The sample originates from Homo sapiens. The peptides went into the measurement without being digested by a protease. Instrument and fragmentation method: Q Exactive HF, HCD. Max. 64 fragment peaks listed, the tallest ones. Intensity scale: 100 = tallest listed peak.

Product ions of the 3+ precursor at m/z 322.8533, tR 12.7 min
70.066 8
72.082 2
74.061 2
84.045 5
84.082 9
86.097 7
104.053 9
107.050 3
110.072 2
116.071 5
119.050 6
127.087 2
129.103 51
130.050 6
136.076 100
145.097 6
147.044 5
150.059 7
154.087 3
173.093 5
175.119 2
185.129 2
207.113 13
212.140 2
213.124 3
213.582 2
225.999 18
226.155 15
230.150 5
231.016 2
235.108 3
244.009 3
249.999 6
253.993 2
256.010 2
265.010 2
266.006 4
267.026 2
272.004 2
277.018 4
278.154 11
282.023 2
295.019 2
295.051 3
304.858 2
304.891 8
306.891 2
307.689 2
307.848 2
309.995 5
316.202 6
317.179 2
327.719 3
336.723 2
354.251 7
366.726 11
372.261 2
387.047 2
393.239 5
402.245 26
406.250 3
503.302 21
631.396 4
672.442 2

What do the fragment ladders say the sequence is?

With a charge of 3+, the precursor at m/z 322.8533 amounts to 965.538 Da as a neutral molecule.

y ladder (C-terminus first), start = water + proton (19.018):
y1 150.059: +131.041 = M
y2 278.154: +128.095 = K
y3 406.250: +128.096 = K
y4 503.302: +97.052 = P
y5 631.396: +128.094 = K
From the last y ion up to MH+: 335.15 = a gap (residues unknown)

What the steps support is (335.15 Da)KPKKM; they leave the rest open.

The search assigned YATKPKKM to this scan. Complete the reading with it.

YAT accounts for the 335.15 gap (calc. 335.148).
Peptide mass: 965.537 Da (calculated).

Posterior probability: 0.99
Labelled peaks: 70.066 (immonium P), 74.061 (immonium T), 84.082 (immonium K-NH3), 104.053 (immonium M), 136.076 (immonium Y), 145.097 (int. AT-CO), 150.059 (y_1), 173.093 (int. AT), 207.113 (a_2), 212.140 (int. TK-H2O), 226.155 (int. KP), 230.150 (int. TK), 235.108 (b_2), 278.154 (y_2), 307.689 (y_5-NH3++), 316.202 (y_5++), 317.179 (parent-NH3+++), 354.251 (int. KPK), 366.726 (y_6++), 393.239 (y_7-H2O++), 402.245 (y_7++), 406.250 (y_3), 503.302 (y_4), 631.396 (y_5)